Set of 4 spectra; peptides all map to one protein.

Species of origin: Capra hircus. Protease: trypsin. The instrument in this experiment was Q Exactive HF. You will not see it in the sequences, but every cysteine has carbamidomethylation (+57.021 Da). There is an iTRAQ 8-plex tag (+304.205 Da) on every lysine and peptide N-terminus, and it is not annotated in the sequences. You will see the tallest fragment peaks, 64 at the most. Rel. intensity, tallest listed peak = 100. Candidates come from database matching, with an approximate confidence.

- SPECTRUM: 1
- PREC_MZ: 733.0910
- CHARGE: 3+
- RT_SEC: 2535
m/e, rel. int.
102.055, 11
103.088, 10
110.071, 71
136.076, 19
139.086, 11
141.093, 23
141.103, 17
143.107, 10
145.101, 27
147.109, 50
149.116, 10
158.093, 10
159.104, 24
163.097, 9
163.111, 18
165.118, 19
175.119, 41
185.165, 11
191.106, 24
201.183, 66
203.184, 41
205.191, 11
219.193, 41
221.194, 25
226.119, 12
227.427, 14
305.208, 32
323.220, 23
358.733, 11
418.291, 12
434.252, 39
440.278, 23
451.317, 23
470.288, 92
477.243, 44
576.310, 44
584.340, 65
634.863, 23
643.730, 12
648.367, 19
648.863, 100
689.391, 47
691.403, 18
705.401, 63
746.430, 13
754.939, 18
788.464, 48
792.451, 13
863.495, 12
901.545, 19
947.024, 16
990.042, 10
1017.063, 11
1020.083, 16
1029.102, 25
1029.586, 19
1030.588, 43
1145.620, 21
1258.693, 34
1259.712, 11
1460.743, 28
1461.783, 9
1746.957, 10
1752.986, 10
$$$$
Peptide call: KSDIDEIVLVGGSTR
Conf.: very high
Also possible: none
Interpreted peaks: 175.119 -> y(1); 477.243 -> y(5); 576.310 -> y(6); 689.391 -> y(7); 788.464 -> y(8); 901.545 -> y(9); 1030.588 -> y(10); 1145.620 -> y(11); 1258.693 -> y(12); 1460.743 -> y(14); 470.288 -> b(3)^2; 584.340 -> b(5)^2; 648.863 -> b(6)^2; 705.401 -> b(7)^2; 754.939 -> b(8)^2; 158.093 -> y(1)-NH3; 746.430 -> b(8)-NH3^2; 102.055 -> E immonium

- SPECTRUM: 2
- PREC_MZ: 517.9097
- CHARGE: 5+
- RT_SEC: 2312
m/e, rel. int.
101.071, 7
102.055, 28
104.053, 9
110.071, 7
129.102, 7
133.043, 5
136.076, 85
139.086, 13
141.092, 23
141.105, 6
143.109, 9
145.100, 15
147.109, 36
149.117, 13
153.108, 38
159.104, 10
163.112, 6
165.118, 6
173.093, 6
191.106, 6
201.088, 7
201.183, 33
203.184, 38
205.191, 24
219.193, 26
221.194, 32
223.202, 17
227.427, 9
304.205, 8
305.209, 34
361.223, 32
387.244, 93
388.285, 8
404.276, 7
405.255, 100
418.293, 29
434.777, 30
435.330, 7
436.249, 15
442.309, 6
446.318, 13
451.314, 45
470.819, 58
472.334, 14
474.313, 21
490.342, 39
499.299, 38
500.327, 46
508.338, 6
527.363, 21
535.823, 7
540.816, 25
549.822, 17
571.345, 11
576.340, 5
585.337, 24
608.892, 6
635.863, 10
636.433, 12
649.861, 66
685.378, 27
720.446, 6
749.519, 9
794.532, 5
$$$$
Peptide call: MKETAEAYLGKK
Conf.: very high
Also possible: none
Interpreted peaks: 451.314 -> y(1); 442.309 -> y(2)^2; 470.819 -> y(3)^2; 527.363 -> y(4)^2; 608.892 -> y(5)^2; 436.249 -> b(1); 434.777 -> b(2)^2; 499.299 -> b(3)^2; 549.822 -> b(4)^2; 585.337 -> b(5)^2; 649.861 -> b(6)^2; 685.378 -> b(7)^2; 540.816 -> b(4)-H2O^2; 576.340 -> b(5)-H2O^2; 102.055 -> E immonium; 104.053 -> M immonium; 136.076 -> Y immonium; 305.209 -> intact tag

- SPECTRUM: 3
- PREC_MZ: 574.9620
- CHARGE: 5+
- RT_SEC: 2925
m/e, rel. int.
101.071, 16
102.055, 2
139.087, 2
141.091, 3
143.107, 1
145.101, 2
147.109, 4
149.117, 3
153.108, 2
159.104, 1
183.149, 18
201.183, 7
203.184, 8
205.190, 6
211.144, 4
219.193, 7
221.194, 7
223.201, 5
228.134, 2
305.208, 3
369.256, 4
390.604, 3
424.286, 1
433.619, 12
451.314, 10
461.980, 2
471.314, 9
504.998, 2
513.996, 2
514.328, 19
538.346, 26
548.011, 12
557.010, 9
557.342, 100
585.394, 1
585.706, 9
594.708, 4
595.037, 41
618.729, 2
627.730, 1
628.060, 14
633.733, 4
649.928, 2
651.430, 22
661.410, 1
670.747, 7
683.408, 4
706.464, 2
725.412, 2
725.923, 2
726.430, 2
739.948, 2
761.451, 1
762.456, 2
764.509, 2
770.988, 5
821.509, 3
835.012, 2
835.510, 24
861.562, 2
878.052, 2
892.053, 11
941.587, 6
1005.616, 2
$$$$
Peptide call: KKELEEIVQPIISK
Conf.: very high
Also possible: none
Interpreted peaks: 451.314 -> y(1); 538.346 -> y(2); 651.430 -> y(3); 764.509 -> y(4); 861.562 -> y(5); 369.256 -> b(1)^2; 390.604 -> b(2)^3; 649.928 -> b(3)^2; 433.619 -> b(3)^3; 706.464 -> b(4)^2; 471.314 -> b(4)^3; 770.988 -> b(5)^2; 514.328 -> b(5)^3; 835.510 -> b(6)^2; 557.342 -> b(6)^3; 892.053 -> b(7)^2; 595.037 -> b(7)^3; 941.587 -> b(8)^2; 628.060 -> b(8)^3; 1005.616 -> b(9)^2; 670.747 -> b(9)^3; 183.149 -> int PI-CO; 211.144 -> int PI; 228.134 -> int VQ; 101.071 -> Q immonium; 102.055 -> E immonium; 305.208 -> intact tag

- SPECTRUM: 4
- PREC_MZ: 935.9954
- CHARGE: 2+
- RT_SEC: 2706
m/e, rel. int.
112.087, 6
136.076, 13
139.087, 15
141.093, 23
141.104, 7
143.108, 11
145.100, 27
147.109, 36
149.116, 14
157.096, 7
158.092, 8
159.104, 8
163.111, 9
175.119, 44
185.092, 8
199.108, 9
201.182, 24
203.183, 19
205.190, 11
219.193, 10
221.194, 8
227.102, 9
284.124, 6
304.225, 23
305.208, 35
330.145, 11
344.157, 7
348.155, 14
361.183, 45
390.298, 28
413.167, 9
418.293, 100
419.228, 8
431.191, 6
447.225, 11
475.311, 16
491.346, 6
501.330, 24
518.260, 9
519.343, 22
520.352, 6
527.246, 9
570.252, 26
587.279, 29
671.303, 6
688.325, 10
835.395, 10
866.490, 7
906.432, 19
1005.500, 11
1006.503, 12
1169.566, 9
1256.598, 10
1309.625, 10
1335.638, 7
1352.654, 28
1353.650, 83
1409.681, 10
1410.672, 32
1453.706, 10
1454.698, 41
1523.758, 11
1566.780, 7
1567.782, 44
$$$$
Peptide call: ITPSYVAFTPEGER
Conf.: very high
Also possible: none
Interpreted peaks: 175.119 -> y(1); 361.183 -> y(3); 587.279 -> y(5); 688.325 -> y(6); 835.395 -> y(7); 906.432 -> y(8); 1005.500 -> y(9); 1352.654 -> y(12); 1453.706 -> y(13); 418.293 -> b(1); 519.343 -> b(2); 866.490 -> b(5); 158.092 -> y(1)-NH3; 344.157 -> y(3)-NH3; 570.252 -> y(5)-NH3; 671.303 -> y(6)-NH3; 501.330 -> b(2)-H2O; 390.298 -> a(1); 491.346 -> a(2); 284.124 -> int PEG; 330.145 -> int PSY-H2O; 348.155 -> int PSY; 413.167 -> int PEGE; 419.228 -> int VAFT; 447.225 -> int PSYV; 518.260 -> int PSYVA; 112.087 -> R-NH3 immonium; 136.076 -> Y immonium; 1006.503 -> y(9) isotope

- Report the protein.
  Endoplasmic reticulum chaperone BIP (HSPA5, A0A8C2RB60).

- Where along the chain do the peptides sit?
  ITPSYVAFTPEGER (62-75), MKETAEAYLGKK (154-165), KSDIDEIVLVGGSTR (434-448), KKELEEIVQPIISK (701-714).

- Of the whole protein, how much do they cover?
  Coverage = 55/753 residues = 7%.